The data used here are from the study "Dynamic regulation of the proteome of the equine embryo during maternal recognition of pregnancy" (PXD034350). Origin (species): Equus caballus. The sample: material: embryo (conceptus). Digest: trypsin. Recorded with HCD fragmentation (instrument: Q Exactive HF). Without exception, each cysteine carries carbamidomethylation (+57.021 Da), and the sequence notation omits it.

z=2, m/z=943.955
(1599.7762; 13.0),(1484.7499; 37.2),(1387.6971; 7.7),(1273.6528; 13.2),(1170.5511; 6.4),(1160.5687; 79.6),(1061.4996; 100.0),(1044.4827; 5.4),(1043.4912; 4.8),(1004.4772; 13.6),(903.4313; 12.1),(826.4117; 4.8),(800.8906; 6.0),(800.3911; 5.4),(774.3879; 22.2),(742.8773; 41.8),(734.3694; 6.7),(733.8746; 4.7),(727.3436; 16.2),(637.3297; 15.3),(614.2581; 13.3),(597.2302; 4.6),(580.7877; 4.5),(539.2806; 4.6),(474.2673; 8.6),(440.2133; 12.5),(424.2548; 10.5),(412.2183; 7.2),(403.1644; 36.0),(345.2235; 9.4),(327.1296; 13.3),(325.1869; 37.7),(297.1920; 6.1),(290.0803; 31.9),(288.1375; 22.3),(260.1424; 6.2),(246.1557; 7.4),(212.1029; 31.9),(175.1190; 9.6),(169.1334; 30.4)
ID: (carb)-IMDPNIVGTEHYEVAR (confidence 80%) or other (confidence 20%)
Observed mass: 1885.895 Da
Labelled peaks: 1061.4996 -> y9+; 1160.5687 -> y10+; 742.8773 -> y13++; 325.1869 -> internal PNI; 1484.7499 -> y13+; 403.1644 -> b3+; 212.1029 -> internal PN; 288.1375 -> b2+; 774.3879 -> y6+; 727.3436 -> b6+; 637.3297 -> y5+; 1004.4772 -> y8+; 614.2581 -> b5+; 327.1296 -> internal DPN; 1273.6528 -> y11+; 1599.7762 -> y14+; 440.2133 -> internal DPNI; 903.4313 -> y7+; 424.2548 -> internal PNIV; 175.1190 -> y1+; 345.2235 -> y3+; 474.2673 -> y4+; 1387.6971 -> y12+; 246.1557 -> y2+; 734.3694 -> y13-NH3++; 260.1424 -> a2+; 800.8906 -> y14++ isotope; 1044.4827 -> y9-NH3+; 800.3911 -> y14++; 1043.4912 -> y9-H2O+; 826.4117 -> b7+; 733.8746 -> y13-H2O++; 597.2302 -> b5-NH3+; 580.7877 -> y10++